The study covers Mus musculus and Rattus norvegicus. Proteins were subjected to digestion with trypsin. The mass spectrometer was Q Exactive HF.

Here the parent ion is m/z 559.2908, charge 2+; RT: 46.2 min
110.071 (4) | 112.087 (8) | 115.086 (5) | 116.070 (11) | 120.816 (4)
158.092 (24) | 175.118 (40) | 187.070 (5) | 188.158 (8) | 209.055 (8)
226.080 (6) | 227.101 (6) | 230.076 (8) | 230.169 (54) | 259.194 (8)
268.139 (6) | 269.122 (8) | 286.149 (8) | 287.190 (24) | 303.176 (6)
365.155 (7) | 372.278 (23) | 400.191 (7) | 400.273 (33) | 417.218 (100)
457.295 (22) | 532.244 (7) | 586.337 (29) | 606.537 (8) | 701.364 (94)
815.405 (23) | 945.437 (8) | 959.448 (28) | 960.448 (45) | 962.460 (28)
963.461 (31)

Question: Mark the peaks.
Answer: 175.12 y1 +R, 303.18 y2 +Q, 417.22 y3 +N, 532.24 y4 +D, 287.19 b1 +[TMT6plex]-G, 400.27 b2 +L, 457.30 b3 +G, 586.34 b4 +E, 701.36 b5 +D, 815.41 b6 +N, 158.09 y1-NH3, 286.15 y2-NH3, 400.19 y3-NH3, 259.19 a1, 372.28 a2, 187.07 internal GE, 230.08 internal DN, 112.09 imm R-NH3, 230.17 whole tag

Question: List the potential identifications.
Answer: {"[TMT6plex]-GLGEDNQR": "99%"}